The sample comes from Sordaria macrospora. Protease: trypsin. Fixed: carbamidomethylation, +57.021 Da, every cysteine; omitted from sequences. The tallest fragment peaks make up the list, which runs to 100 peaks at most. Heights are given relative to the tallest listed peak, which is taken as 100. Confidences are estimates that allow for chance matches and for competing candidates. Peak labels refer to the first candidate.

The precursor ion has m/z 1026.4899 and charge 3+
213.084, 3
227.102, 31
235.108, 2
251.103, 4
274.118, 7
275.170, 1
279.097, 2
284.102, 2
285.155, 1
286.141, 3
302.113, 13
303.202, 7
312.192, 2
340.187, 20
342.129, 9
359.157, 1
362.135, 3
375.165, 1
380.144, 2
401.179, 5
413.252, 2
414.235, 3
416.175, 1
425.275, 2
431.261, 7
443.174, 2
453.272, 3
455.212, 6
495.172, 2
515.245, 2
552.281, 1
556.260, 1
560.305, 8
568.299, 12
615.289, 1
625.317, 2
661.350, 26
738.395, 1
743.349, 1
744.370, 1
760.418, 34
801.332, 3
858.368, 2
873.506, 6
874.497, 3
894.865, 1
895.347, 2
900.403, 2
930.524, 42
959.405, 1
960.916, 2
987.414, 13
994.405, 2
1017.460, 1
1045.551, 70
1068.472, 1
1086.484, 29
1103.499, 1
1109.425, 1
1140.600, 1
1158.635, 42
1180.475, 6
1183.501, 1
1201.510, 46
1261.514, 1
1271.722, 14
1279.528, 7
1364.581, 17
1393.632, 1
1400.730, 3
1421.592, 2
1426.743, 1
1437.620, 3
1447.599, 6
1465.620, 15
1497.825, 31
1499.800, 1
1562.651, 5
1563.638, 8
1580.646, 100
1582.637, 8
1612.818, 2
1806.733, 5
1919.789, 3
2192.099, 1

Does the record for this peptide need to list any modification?
Nope.

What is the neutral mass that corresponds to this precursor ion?
That works out to 3076.448 Da: (m/z − 1.00728) × 3.

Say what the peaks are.
internal PE = 227.102; internal DY-CO = 251.103; a2 = 274.118; internal DY = 279.097; b2-H2O = 284.102; internal QGV = 285.155; internal VAD = 286.141; b2 = 302.113; y3 = 303.202; internal PEL = 340.187; internal DPE = 342.129; internal TEQ = 359.157; internal DYT-H2O = 362.135; internal DYT = 380.144; b3 = 401.179; y4-H2O = 413.252; y4-NH3 = 414.235; internal TEQG = 416.175; y4 = 431.261; internal TDPE = 443.174; internal PELI = 453.272; internal DPEL = 455.212; internal DYTD = 495.172; y5 = 560.305; internal PELID = 568.299; internal PELIDG = 625.317; y6 = 661.350; b6 = 743.349; y7 = 760.418; b7 = 858.368; y8 = 873.506; b15-H2O++ = 894.865; y9 = 930.524; b8 = 987.414; y10 = 1045.551; b9-H2O = 1068.472; b9 = 1086.484; y11 = 1158.635; b10-H2O = 1183.501; b10 = 1201.510; y12 = 1271.722; b11 = 1364.581; a12 = 1437.620; b12-H2O = 1447.599; b12 = 1465.620; y14 = 1497.825; b13-H2O = 1562.651; b13 = 1580.646; b15 = 1806.733

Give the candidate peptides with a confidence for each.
{"DWVADRDEVDYTDPELIDGIVTEQGVK": "secure, 99%"}

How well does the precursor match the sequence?
That is an error of -1.1 ppm, since the calculated m/z is 1026.4910.

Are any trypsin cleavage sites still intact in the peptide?
The count is 1, after R6.

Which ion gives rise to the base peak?
Assignment for m/z 1580.646: b13, i.e. the first 13 residues (DWVADRDEVDYTD), charge 1+.

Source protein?
Translation initiation factor eIF2B subunit alpha (SMACR_01798, A0A8S9A2V9), residues 336 to 362.